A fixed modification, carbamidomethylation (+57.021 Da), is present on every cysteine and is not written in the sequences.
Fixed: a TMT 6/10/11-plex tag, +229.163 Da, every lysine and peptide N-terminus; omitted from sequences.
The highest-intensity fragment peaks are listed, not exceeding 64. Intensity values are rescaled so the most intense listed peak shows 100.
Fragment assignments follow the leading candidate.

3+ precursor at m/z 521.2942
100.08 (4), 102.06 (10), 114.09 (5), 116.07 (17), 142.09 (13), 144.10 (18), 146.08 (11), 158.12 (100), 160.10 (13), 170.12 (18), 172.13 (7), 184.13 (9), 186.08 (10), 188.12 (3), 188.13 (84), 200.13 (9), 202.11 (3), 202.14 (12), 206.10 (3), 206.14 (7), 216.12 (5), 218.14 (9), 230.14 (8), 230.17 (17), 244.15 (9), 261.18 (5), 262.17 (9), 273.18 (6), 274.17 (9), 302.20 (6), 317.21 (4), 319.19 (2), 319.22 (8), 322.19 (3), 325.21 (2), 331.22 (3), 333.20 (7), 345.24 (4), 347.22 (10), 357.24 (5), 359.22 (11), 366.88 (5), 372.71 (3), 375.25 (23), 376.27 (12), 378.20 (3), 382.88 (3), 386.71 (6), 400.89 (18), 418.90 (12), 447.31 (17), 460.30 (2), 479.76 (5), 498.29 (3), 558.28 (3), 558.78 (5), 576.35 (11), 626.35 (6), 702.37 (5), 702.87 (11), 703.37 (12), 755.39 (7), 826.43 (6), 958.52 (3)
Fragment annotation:
- y1 +K, 376.27
- y2 +A, 447.31
- y3 +E, 576.35
- b1 +E, 359.22
- b3²⁺ +RQ, 322.19
- b4²⁺ +E, 386.71
- b7²⁺ +AE[+14.0157]E, 558.28
- b2-NH3, 498.29
- b3-NH3, 626.35
- b4-NH3, 755.39
- b4-NH3²⁺, 378.20
- b5-NH3, 826.43
- a1, 331.22
- imm. E, 102.06
- tag ion, 230.17
Interpretation: ERQEAE[+14.0157]EAK
How sure: 35%
Measured neutral mass: 1560.861 Da

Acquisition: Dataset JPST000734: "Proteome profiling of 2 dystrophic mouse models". Species of origin: Mus musculus. Sample conditions: strain: C57BL/6 background; material: tibialis anterior muscle; health: mixed: healthy and Duchenne muscular dystrophy models; time: 80 weeks of age; multiplexed genotypes: wild type, mdx, mdx52 (3 mice each); fraction: IEF fraction 65. The protease here was trypsin. Fragment spectra were generated by HCD and measured on Q Exactive.